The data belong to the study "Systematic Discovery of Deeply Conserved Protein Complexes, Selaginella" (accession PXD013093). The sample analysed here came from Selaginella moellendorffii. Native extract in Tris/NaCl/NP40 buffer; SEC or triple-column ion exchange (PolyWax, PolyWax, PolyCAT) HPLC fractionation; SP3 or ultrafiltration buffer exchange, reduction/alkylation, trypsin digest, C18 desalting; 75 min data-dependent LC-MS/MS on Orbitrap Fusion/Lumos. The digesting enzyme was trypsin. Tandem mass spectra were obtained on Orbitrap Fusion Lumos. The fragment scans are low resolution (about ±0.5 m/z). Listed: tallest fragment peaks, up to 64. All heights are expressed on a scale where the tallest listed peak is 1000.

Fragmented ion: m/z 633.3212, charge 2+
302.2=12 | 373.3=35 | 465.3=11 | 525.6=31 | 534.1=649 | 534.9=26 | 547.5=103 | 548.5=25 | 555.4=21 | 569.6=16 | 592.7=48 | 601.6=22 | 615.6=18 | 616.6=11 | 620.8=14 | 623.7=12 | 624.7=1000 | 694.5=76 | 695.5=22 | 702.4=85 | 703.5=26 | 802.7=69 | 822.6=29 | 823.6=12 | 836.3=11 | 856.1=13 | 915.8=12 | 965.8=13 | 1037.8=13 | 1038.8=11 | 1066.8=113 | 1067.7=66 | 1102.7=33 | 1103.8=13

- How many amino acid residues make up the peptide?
  Residues: 11.

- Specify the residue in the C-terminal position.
  Lysine (K).

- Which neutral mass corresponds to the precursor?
  By the relation M = (m/z − 1.00728) × 2, M is 1264.628 Da.

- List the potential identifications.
  QAPFQM[+15.9949]PFGVK (confidence 0.99)

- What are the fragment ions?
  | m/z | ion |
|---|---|
| 534.1 | y9^2 |
| 547.5 | y5 |
| 548.5 | y5 M+1 |
| 555.4 | b5-17 |
| 624.7 | precursor-18^2 |
| 694.5 | y6 |
| 695.5 | y6 M+1 |
| 702.4 | b6-17 |
| 703.5 | b6-17 M+1 |
| 822.6 | y7 |
| 823.6 | y7 M+1 |
| 1066.8 | y9 |
| 1067.7 | y9 M+1 |
| 1102.7 | b10-17 |
| 1103.8 | b10-17 M+1 |

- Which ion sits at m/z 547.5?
  The annotation at m/z 547.5 is y5, which stands for the last 5 residues (PFGVK), charge 1+.